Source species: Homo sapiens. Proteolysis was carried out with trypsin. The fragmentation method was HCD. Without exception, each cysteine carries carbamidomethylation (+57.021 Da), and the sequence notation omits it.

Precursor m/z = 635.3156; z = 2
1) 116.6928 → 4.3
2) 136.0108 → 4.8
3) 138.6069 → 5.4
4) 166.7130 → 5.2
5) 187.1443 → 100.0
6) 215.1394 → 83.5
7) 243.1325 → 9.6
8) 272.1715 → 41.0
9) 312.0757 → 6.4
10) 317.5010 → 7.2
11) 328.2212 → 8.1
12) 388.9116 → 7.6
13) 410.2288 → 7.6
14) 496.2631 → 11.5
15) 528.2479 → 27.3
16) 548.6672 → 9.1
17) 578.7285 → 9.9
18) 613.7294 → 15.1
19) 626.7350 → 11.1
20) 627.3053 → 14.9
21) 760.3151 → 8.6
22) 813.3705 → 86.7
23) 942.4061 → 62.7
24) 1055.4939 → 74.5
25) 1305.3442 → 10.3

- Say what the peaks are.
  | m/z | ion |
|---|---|
| 187.14 | a2+ |
| 215.14 | b2+ |
| 243.13 | LE internal |
| 272.17 | y2+ |
| 328.22 | b3+ |
| 496.26 | y4+ |
| 528.25 | y9++ |
| 627.31 | y5+ |
| 813.37 | y7+ |
| 942.41 | y8+ |
| 1055.49 | y9+ |

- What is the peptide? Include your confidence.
  TLLEGEMSHPR (prob. 0.99)

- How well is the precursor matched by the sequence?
  The mass error is -1.3 ppm, as the calculated m/z is 635.3164.